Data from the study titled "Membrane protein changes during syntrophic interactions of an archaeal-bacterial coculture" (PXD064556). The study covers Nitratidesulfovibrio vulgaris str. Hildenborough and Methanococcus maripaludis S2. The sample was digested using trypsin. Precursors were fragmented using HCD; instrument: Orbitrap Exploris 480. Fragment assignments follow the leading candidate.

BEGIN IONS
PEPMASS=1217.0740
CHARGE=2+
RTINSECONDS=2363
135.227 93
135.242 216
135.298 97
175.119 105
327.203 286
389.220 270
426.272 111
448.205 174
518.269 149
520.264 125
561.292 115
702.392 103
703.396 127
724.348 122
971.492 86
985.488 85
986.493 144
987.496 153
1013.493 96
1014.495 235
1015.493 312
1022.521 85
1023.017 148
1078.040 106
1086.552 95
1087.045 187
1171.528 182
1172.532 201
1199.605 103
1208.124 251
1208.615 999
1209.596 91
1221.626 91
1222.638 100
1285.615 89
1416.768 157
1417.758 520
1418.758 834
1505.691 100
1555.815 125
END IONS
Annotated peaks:
448.205 → y4
561.292 → y5 +I
724.348 → y6 +Y
1172.532 → y10
1285.615 → y11 +I
1505.691 → y13 +GY
327.203 → b3 +VLN
426.272 → b4 +V
985.488 → b9
Candidate peptides:
- VLNVMQDQGYIGN[Deamidated]FEYIEDGK, 0.80
- something else, 0.20
Neutral mass: 2432.133 Da